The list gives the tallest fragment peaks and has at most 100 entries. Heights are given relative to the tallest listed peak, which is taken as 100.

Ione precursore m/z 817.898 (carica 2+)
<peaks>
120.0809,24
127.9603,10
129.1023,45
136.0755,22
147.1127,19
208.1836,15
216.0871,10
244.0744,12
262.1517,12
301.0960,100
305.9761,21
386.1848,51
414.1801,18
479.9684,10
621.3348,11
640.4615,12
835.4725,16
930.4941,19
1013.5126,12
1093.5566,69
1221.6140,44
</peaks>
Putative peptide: (+26)-C(cam)GGIQYLQNAIESR (0.40)
Precursor neutral mass: 1633.781 Da
Annotated peaks:
- y2, 262.1517
- y8, 930.4941
- y9, 1093.5566
- y10, 1221.6140
- b2, 244.0744
- b3, 301.0960
- b4, 414.1801
- a4, 386.1848
- Imm-Y, 136.0755

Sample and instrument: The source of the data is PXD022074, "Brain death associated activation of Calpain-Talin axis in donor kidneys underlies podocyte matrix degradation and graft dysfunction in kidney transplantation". This sample is of Homo sapiens origin. Sample conditions: run type: fraction series; material: kidney cortex biopsy, pooled; fraction: gel slice 06. Cleaved with trypsin. The spectra were recorded on Q Exactive HF.